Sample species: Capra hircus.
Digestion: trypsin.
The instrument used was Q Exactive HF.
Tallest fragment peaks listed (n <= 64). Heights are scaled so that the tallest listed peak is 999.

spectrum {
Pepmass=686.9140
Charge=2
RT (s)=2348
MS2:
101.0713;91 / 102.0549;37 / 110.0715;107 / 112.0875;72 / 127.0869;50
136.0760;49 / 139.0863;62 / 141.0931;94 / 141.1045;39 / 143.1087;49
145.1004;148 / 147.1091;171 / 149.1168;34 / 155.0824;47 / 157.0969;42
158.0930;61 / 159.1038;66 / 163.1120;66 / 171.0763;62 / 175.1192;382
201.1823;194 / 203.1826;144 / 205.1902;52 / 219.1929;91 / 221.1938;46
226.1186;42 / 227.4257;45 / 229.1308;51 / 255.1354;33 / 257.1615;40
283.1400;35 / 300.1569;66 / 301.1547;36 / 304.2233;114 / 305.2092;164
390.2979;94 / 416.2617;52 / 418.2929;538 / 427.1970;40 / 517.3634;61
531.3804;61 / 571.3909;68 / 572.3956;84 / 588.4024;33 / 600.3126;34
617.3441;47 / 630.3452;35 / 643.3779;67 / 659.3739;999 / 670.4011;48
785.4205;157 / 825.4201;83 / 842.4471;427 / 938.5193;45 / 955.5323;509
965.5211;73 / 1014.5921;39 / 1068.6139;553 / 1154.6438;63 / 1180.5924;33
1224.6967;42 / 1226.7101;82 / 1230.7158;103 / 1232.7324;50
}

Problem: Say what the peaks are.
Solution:
imm. R-NH3	112.0875
y1-NH3	158.0930
y1	175.1192
internal GPA	226.1186
y2-NH3	229.1308
internal PAN	283.1400
a1	390.2979
y4	416.2617
b1	418.2929
internal PANSG	427.1970
b2	531.3804
b3	588.4024
y6-NH3	600.3126
y8	785.4205
y9-NH3	825.4201
y9	842.4471
y10	955.5323
b8	1014.5921

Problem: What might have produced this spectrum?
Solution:
1) [+304.2054]-LLGPANSGLAR	near certain, 99%

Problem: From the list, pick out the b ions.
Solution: b1, b2, b3 and b8.

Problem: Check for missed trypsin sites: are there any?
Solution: No site was missed.

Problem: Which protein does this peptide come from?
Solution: Nucleoside diphosphate kinase homolog 7 (A0A8C2RVP4), residues 175 to 185 (shared; other genes: 6).

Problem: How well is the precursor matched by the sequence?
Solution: With a calculated m/z of 686.9143, the error comes to -0.5 ppm.